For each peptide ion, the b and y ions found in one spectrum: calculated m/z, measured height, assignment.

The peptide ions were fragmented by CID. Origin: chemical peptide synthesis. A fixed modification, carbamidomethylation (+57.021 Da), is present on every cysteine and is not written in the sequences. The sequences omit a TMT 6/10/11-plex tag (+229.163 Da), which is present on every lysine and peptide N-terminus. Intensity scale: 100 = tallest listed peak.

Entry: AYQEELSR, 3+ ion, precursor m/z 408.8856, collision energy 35
BEGIN PEAKS
131.579   3% <y2^2>
175.119   15% <y1>
262.151   20% <y2>
301.207   3% <b1>
317.164   5% <y5^2>
375.235   34% <y3>
381.193   68% <y6^2>
462.725   5% <y7^2>
464.271   100% <b2>
504.278   49% <y4>
592.329   6% <b3>
633.320   76% <y5>
761.379   4% <y6>
END PEAKS

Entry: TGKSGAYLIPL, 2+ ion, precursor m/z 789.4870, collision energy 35
BEGIN PEAKS
229.155   1% <y2>
342.239   2% <y3>
562.329   4% <b7^2>
618.871   33% <b8^2>
675.413   100% <b9^2>
689.423   2% <y6>
723.940   4% <b10^2>
746.445   1% <y7>
1236.735   1% <b8>
1349.819   5% <b9>
END PEAKS

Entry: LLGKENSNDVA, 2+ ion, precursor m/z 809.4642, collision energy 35
BEGIN PEAKS
343.254   3% <b1>
456.338   3% <b2>
500.334   3% <b5^2>
557.355   2% <b6^2>
600.871   2% <b7^2>
657.893   6% <b8^2>
715.406   100% <b9^2>
764.940   36% <b10^2>
1162.590   3% <y9>
1275.674   3% <y10>
END PEAKS